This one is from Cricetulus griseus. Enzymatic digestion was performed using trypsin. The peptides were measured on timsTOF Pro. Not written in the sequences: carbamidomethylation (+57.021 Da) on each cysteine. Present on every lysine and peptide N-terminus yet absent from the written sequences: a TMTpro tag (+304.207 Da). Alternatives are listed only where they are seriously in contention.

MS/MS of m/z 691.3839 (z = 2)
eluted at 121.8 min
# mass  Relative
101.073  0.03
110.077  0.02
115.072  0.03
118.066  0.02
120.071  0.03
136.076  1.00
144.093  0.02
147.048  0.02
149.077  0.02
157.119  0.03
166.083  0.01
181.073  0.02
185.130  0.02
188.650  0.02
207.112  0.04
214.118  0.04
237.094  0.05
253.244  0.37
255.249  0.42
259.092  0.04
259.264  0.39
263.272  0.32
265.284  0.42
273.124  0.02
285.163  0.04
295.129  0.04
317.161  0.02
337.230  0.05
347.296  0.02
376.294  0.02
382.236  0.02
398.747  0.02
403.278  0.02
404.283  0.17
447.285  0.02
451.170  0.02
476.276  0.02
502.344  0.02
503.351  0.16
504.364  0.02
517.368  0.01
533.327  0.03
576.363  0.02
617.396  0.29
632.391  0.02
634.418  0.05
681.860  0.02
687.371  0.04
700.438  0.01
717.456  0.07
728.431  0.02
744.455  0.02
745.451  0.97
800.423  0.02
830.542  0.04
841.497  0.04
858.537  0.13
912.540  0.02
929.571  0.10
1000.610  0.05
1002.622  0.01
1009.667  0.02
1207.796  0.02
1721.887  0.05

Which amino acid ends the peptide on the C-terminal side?
E (glutamate).

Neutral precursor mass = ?
1380.753 Da, where the mass equals 2 times (m/z − 1.00728).

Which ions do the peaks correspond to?
404.283	b1 +V
503.351	b2 +V
617.396	b3 +N
745.451	b4 +Q
858.537	b5 +L
929.571	b6 +A
1000.610	b7 +A
728.431	b4-NH3
912.540	b6-NH3
717.456	a4
830.542	a5
185.130	LA internal
214.118	VN internal
136.076	Imm-Y

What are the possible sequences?
VVNQLAAAYE
Reliability: 0.98

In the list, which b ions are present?
b1, b2, b3, b4, b5, b6 and b7.

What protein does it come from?
Mitochondrial disaggregase (Clpb, A0A9J7FLT1), residues 648 to 657 (shared; other genes: 2).

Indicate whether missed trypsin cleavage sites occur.
No, none.